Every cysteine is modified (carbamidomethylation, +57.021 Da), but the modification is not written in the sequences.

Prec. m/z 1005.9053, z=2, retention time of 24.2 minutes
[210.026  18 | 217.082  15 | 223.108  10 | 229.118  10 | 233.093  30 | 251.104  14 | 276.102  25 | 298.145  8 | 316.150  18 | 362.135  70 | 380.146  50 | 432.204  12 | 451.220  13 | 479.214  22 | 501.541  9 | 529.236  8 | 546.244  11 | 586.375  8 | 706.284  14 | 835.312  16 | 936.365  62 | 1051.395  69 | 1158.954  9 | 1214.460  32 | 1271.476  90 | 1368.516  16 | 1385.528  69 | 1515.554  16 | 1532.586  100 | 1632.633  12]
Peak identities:
| m/z | ion |
|---|---|
| 276.10 | y2 +PC |
| 432.20 | y3 +R |
| 546.24 | y4 +N |
| 706.28 | y5 +C |
| 835.31 | y6 +E |
| 936.37 | y7 +T |
| 1051.40 | y8 +D |
| 1214.46 | y9 +Y |
| 1271.48 | y10 +G |
| 1385.53 | y11 +N |
| 1532.59 | y12 +F |
| 251.10 | b2 +YS |
| 380.15 | b3 +E |
| 479.21 | b4 +V |
| 1368.52 | y11-NH3 |
| 1515.55 | y12-NH3 |
| 233.09 | b2-H2O |
| 362.14 | b3-H2O |
| 223.11 | a2 |
| 451.22 | a4 |
| 217.08 | SE internal |
| 229.12 | EV internal |
| 316.15 | SEV internal |
Candidates, best first:
1. YSEVFNGYDTECNRPC	0.99
Mods: only the fixed ones
Molecular formula: C84H119N23O31S2
Calculated mass: 2009.7884 Da
Matched intensity: 91%
Backbone bonds with an ion: 13 of 15
Order taken from the database: Y1-S2, P15-C16

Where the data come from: Sample details: organism: Plasmodium falciparum; strain: NF54; extract: streptavidin pull-down of biotinylated proteins; method: nanoLC-MS/MS Orbitrap Exploris 480 DDA positive mode. Protease for the digest: trypsin. MS/MS fragmentation: HCD.